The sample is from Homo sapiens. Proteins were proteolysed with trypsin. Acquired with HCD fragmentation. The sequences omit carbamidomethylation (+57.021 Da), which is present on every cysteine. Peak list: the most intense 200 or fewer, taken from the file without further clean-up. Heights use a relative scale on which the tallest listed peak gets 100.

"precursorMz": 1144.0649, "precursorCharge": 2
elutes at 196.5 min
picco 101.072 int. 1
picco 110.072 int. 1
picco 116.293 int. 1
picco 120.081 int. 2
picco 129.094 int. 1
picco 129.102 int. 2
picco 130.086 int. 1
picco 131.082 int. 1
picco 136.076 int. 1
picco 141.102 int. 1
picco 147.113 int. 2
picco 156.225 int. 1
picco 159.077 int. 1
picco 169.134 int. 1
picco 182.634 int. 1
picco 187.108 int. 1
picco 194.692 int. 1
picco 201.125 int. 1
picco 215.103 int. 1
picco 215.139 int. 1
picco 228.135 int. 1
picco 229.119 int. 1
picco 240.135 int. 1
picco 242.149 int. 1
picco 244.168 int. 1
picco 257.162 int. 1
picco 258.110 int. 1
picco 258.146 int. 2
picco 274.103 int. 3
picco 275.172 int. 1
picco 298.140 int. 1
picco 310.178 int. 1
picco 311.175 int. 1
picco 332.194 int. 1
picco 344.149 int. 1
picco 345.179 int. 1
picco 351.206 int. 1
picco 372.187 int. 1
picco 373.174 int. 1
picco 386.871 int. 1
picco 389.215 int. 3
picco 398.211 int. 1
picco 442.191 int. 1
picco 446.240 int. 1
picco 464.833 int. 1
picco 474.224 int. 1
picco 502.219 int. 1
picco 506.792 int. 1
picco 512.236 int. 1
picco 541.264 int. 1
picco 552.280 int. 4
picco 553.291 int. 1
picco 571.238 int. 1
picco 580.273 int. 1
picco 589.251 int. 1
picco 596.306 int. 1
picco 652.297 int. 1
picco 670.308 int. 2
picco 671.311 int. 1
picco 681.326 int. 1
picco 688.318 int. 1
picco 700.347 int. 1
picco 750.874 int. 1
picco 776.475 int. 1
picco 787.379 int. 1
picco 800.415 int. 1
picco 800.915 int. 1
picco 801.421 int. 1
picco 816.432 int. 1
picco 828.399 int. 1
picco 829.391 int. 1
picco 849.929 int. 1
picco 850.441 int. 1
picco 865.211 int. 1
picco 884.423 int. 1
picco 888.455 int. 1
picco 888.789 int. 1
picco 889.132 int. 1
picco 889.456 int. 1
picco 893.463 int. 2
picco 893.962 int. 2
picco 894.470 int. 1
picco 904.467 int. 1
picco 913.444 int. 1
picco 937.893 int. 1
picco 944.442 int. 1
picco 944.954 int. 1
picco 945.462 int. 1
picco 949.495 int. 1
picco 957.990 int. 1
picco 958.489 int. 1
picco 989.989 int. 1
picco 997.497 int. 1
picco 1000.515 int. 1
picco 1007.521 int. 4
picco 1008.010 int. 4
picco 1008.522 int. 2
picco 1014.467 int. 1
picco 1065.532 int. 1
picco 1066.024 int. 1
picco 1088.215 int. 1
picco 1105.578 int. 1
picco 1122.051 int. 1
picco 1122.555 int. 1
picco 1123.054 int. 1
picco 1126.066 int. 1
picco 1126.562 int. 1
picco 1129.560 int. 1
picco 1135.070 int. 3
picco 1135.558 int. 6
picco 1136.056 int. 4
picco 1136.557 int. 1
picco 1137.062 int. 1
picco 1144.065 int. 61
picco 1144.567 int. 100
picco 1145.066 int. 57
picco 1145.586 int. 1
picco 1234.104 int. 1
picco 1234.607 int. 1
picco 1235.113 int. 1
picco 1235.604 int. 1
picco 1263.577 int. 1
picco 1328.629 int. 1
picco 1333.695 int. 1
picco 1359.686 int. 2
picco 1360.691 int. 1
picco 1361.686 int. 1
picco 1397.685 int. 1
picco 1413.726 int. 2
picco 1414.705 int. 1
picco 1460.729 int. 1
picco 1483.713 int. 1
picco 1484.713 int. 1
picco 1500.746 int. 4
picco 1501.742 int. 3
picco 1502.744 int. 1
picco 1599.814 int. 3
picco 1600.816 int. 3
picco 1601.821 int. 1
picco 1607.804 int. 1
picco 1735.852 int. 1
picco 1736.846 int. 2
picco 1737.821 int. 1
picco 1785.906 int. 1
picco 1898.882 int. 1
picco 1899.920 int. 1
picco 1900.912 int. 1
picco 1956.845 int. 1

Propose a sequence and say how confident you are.
SADVESVVSGTLRSAFEYGGQK
Probability: 0.99

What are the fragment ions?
[(101.07, "immonium Q"), (120.08, "immonium F"), (129.10, "y1-H2O"), (130.09, "y1-NH3"), (131.08, "a2"), (136.08, "immonium Y"), (147.11, "y1"), (159.08, "b2"), (187.11, "internal-SV"), (201.13, "internal-VE-CO"), (215.10, "internal-DV"), (215.14, "internal-TL"), (229.12, "internal-VE"), (257.16, "y2-H2O"), (258.15, "y2-NH3"), (274.10, "b3"), (275.17, "y2"), (332.19, "y3"), (344.15, "internal-DVE"), (345.18, "a4"), (372.19, "y4-NH3"), (373.17, "b4"), (389.22, "y4"), (474.22, "a5"), (502.22, "b5"), (552.28, "y5"), (571.24, "b6-H2O"), (589.25, "b6"), (670.31, "b7-H2O"), (671.31, "b7-H2O 13C"), (681.33, "y6"), (688.32, "b7"), (750.87, "y14(2+)"), (787.38, "b8"), (800.42, "y15(2+)"), (800.92, "y15(2+) 13C"), (801.42, "y15(2+) 13C2"), (828.40, "y7"), (849.93, "y16(2+)"), (893.46, "y17(2+)"), (893.96, "y17(2+) 13C"), (894.47, "y17(2+) 13C2"), (913.44, "b10-H2O"), (957.99, "y18(2+)"), (1007.52, "y19(2+)"), (1014.47, "b11-H2O"), (1135.07, "parent-H2O(2+)"), (1135.56, "parent-NH3(2+)"), (1136.06, "parent-NH3(2+) 13C"), (1136.56, "parent-NH3(2+) 13C2"), (1137.06, "parent-NH3(2+) 13C3"), (1144.07, "parent(2+)"), (1144.57, "parent(2+) 13C"), (1145.07, "parent(2+) 13C2"), (1413.73, "y13"), (1483.71, "y14-NH3"), (1484.71, "y14-NH3 13C"), (1500.75, "y14"), (1501.74, "y14 13C"), (1502.74, "y14 13C2"), (1599.81, "y15"), (1600.82, "y15 13C"), (1601.82, "y15 13C2"), (1735.85, "b17"), (1736.85, "b17 13C"), (1785.91, "y17"), (1898.88, "b18")]